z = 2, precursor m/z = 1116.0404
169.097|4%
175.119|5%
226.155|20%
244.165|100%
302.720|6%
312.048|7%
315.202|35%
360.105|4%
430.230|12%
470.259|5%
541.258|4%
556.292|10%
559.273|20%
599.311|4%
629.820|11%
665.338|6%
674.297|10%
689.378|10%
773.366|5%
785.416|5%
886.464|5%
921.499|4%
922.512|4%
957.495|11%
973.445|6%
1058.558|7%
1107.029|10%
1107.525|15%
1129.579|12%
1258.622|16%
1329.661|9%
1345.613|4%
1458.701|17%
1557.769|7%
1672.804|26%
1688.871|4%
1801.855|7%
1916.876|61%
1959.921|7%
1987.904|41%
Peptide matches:
- RLAEESVTATAEAEVDEDAPK [confident, 99%]
Formula: C92H151N25O39
Calculated monoisotopic mass: 2230.0601 Da
Precursor error: +2.8 ppm
Explained intensity: 92%
Neutral mass: 2230.066 Da
Ions assigned:
244.17  y2
1916.88  b18
1987.90  b19
315.20  y3
1672.80  b16
559.27  y5
226.16  y2-H2O
1458.70  b14
1258.62  b12
1107.53  prec-NH3^2
430.23  y4
1129.58  b11
629.82  b12^2
957.50  b9
674.30  y6
556.29  b11-H2O^2
1107.03  prec-H2O^2
1329.66  b13
1801.86  b17
1058.56  b10
1557.77  b15
1959.92  a19
973.45  y9
665.34  b13^2
785.42  b7
886.46  b8
773.37  y7
599.31  b5
1345.61  y13
360.11  internal DED
169.10  internal AP
541.26  y5-H2O

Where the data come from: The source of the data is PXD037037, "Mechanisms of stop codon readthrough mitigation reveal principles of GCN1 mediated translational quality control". The study's record names Caenorhabditis elegans and Homo sapiens. The digest was prepared with trypsin. Fragment spectra were generated by HCD and measured on Q Exactive HF.